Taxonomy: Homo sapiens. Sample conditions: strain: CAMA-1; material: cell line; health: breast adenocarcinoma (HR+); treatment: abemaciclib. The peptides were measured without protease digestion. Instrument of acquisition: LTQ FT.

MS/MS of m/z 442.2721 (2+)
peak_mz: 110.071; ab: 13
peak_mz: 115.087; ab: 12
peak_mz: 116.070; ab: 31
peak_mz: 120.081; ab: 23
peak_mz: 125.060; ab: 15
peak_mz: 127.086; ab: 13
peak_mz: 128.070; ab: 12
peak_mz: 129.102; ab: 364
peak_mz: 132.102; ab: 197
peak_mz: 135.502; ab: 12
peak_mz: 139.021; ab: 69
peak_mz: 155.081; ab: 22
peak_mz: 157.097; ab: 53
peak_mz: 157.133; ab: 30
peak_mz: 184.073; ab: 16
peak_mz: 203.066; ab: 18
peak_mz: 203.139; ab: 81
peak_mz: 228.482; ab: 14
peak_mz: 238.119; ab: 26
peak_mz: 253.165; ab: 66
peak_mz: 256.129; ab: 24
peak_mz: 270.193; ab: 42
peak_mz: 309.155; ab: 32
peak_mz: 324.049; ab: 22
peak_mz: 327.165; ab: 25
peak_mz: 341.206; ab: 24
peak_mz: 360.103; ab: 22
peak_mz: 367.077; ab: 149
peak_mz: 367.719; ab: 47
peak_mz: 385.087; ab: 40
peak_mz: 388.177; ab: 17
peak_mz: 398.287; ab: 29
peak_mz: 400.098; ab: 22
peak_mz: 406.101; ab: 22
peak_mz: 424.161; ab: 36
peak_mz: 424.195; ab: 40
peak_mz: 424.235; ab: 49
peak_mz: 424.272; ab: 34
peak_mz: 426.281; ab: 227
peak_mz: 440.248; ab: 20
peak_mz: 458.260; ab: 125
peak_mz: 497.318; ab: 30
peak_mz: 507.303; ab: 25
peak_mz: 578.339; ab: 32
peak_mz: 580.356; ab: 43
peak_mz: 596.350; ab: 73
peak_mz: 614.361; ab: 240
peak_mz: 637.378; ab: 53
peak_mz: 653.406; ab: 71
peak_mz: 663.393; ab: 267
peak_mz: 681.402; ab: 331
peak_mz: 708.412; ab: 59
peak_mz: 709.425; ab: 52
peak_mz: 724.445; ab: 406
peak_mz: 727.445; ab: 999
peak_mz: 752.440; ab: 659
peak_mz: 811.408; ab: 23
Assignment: GVLRPGTAL (firm, 99%)
Chemical formula: C39H70N12O11
Mass error: +1.1 ppm
Intensity explained: 81%
Backbone bonds with an ion: 6 of 8
Source protein: Epiplakin (EPPK1, P58107)
Taxon: Homo sapiens
Fragment matches: 132.102 -> y1; 203.139 -> y2; 458.260 -> y5; 614.361 -> y6; 727.445 -> y7; 157.097 -> b2; 426.281 -> b4; 580.356 -> b6; 681.402 -> b7; 341.206 -> b7(2+); 752.440 -> b8; 440.248 -> y5-18; 596.350 -> y6-18; 253.165 -> b5-18(2+); 663.393 -> b7-18; 367.719 -> b8-18(2+); 129.102 -> a2; 398.287 -> a4; 653.406 -> a7; 724.445 -> a8; 127.086 -> int PG-28; 155.081 -> int PG; 238.119 -> int PGT-18; 256.129 -> int PGT; 270.193 -> int LR; 327.165 -> int PGTA